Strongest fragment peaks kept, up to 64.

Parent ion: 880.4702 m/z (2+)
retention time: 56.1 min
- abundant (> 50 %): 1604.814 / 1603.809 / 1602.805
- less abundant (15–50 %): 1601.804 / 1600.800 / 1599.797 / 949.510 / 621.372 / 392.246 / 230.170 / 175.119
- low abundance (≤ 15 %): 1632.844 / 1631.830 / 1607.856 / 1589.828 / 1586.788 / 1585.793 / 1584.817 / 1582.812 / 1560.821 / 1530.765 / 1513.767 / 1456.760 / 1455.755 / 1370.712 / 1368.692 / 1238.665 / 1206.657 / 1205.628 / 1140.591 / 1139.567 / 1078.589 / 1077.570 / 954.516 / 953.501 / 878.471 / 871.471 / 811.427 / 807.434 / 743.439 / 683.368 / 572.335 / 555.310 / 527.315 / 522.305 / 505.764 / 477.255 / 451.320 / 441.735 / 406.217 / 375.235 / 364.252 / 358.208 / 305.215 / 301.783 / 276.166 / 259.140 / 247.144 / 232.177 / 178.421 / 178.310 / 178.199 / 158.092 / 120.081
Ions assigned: 175.119 (y1); 276.166 (y2); 375.235 (y3); 522.305 (y4); 621.372 (y5); 807.434 (y7); 878.471 (y8); 949.510 (y9); 1077.570 (y10); 1205.628 (y11); 1368.692 (y12); 392.246 (b1); 555.310 (b2); 683.368 (b3); 811.427 (b4); 953.501 (b6); 1139.567 (b8); 158.092 (y1-NH3); 259.140 (y2-NH3); 358.208 (y3-NH3); 364.252 (a1); 527.315 (a2); 871.471 (prec-H2O 2+); 120.081 (imm(F)); 305.215 (whole tag)
Peptide call: (tmtpro)-SYQQAAGEVFVTR (99%)
Elemental formula: C72[13C]7H123N19[15N]2O24; Calculated monoisotopic mass: 1758.9225 Da; Mass error: +1.9 ppm; Intensity explained: 35%; Bonds covered: 11 of 12

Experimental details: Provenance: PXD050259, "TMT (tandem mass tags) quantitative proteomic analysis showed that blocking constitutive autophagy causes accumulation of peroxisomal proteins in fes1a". Sampled organism(s): Arabidopsis thaliana. The sample: material: seedlings; medium: MS solid medium. Proteins were cut into peptides with trypsin. Mass spectrometer Q Exactive HF, fragmentation HCD.